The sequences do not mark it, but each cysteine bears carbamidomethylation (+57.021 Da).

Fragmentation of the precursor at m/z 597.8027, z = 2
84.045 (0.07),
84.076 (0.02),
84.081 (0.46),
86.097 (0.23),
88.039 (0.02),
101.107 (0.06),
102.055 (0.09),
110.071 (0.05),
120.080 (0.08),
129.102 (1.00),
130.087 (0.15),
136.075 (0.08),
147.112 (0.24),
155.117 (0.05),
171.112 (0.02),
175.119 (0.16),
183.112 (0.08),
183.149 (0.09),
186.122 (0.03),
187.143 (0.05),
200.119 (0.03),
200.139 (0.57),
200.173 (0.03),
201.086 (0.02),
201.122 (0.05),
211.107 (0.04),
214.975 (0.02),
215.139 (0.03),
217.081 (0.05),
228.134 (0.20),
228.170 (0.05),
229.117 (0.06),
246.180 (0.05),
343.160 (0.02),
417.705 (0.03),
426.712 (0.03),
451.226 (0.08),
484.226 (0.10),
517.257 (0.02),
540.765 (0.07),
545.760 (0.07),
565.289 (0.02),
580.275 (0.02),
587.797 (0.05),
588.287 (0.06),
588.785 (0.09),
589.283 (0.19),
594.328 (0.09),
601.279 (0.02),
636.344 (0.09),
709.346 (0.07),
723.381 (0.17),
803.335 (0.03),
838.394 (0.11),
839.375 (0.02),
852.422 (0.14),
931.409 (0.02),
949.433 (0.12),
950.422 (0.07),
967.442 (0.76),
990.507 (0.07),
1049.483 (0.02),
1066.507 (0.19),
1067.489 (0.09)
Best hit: KVEEDFGGSVK
Est. probability: 0.99
Close rivals: none in contention
Molecular formula: C52H83N13O19 | Share of listed intensity explained: 57% | Backbone bonds with an ion: 7 of 10 | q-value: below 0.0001 | Order taken from the database: F6-S9
Explained peaks: E-H2O immonium at 84.05, K-NH3 immonium at 84.08, D immonium at 88.04, a1+ at 101.11, E immonium at 102.06, F immonium at 120.08, y1-H2O+ at 129.10, y1-NH3+ at 130.09, y1+ at 147.11, a2+ at 200.17, b2+ at 228.17, y2+ at 246.18, y9++ at 484.23, precursor-NH3++ at 589.28, y6+ at 594.33, b5+ at 601.28, y7+ at 709.35, y8+ at 838.39, b9-H2O+ at 931.41, b9+ at 949.43, y9-NH3+ at 950.42, y9+ at 967.44, y10-NH3+ at 1049.48, y10+ at 1066.51
Likely co-fragmented peptide: NLDESGKFER, charge 2, m/z 597.79; its peaks: y1+ at 175.12, b2+ at 228.13, b3+ at 343.16, y3+ at 451.23, y5+ at 636.34, y6+ at 723.38, y7+ at 852.42

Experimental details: The sample material stems from Nasonia vitripennis. The peptides come from proteins digested with trypsin. Measurements were performed with Q Exactive HF as the instrument.